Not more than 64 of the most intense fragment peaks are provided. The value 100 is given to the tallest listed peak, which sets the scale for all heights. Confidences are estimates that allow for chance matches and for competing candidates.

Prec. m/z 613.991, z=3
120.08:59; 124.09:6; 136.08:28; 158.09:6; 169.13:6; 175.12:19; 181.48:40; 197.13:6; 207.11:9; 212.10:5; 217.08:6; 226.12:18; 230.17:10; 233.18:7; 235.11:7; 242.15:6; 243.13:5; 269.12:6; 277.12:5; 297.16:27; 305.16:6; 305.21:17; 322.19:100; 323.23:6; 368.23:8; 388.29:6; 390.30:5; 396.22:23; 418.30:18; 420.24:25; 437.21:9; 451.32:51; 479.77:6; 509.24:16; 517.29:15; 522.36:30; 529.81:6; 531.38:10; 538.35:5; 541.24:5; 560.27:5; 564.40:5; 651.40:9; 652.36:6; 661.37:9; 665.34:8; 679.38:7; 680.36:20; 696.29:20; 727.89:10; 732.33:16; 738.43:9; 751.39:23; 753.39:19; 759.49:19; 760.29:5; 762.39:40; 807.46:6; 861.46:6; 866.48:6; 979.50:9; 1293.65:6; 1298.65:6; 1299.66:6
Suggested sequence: [+304.2071]-DPYALDVPNTAFGR - 0.90
Chemical formula: C77[13C]7H127N19[15N]2O25
Calculated mass: 1838.9488 Da
Intensity explained: 31%
Cleavages seen: 8 of 13
Residues the ladder does not order: L5-D6, N9-G13
Peak annotations: {"y1 +R": 175.12, "y6": 665.34, "y7 +P": 762.39, "y8 +V": 861.46, "b1 +[+304.2071]-D": 420.24, "b2 +P": 517.29, "b3 +Y": 680.36, "b4 +A": 751.39, "b6 +LD": 979.50, "y1-NH3": 158.09, "a3": 652.36, "int(PYALD)": 560.27, "Imm-F": 120.08, "Imm-Y": 136.08, "intact tag": 305.21}

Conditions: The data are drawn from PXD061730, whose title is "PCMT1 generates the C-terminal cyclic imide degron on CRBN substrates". Species in the dataset: Homo sapiens and Mus musculus. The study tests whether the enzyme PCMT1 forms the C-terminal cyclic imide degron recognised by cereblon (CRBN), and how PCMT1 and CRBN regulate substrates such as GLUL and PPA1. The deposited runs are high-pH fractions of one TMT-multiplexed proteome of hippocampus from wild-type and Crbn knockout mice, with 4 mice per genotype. Recorded for this sample: run type: fraction series; material: hippocampus; tmt channels: wild type and Crbn knockout mice (4 each); fraction: 4. Protease for the digest: trypsin. These are HCD spectra acquired on Orbitrap Eclipse.